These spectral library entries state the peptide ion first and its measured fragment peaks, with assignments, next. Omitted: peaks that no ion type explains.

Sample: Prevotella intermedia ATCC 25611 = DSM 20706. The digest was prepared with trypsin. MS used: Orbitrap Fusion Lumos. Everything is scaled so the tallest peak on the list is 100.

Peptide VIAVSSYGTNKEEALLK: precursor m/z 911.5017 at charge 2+
	(129.102, 13) <y1-H2O>
	(130.086, 6) <y1-NH3>
	(136.076, 7) <imm Y>
	(143.117, 11) <AV-CO internal>
	(147.113, 27) <y1>
	(171.112, 6) <AV internal>
	(185.165, 51) <a2>
	(213.160, 63) <b2>
	(258.145, 8) <KE internal>
	(260.197, 13) <y2>
	(284.197, 100) <b3>
	(355.270, 17) <y3-H2O>
	(371.228, 8) <IAVS internal>
	(383.266, 13) <b4>
	(444.318, 7) <y4>
	(676.860, 8) <y12(2+)>
	(677.360, 9) <y12(2+)+i>
	(702.404, 6) <y6>
	(720.373, 18) <y13(2+)>
	(769.906, 18) <y14(2+)>
	(805.424, 15) <y15(2+)>
	(830.496, 7) <y7>
	(1102.609, 37) <y10>
	(1265.674, 21) <y11>
	(1352.705, 24) <y12>
	(1378.675, 9) <b13>
	(1439.736, 55) <y13>
	(1609.831, 15) <y15>
	(1610.840, 19) <y15+i>
Estimated confidence: 0.99

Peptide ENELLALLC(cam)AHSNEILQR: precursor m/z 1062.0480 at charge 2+
	(175.119, 14) <y1>
	(226.081, 14) <b2-H2O>
	(244.093, 22) <b2>
	(355.125, 32) <b3-H2O>
	(357.178, 18) <NEL internal>
	(373.136, 50) <b3>
	(416.260, 15) <y3>
	(468.209, 28) <b4-H2O>
	(529.347, 16) <y4>
	(599.301, 19) <b5>
	(653.319, 16) <b6-NH3>
	(670.341, 47) <b6>
	(766.398, 22) <b7-NH3>
	(783.424, 24) <b7>
	(859.463, 28) <y7>
	(996.520, 46) <y8>
	(1067.558, 39) <y9>
	(1210.569, 17) <y10-NH3>
	(1227.589, 98) <y10>
	(1340.673, 97) <y11>
	(1453.761, 62) <y12>
	(1524.792, 100) <y13>
	(1637.879, 45) <y14>
Estimated confidence: 0.99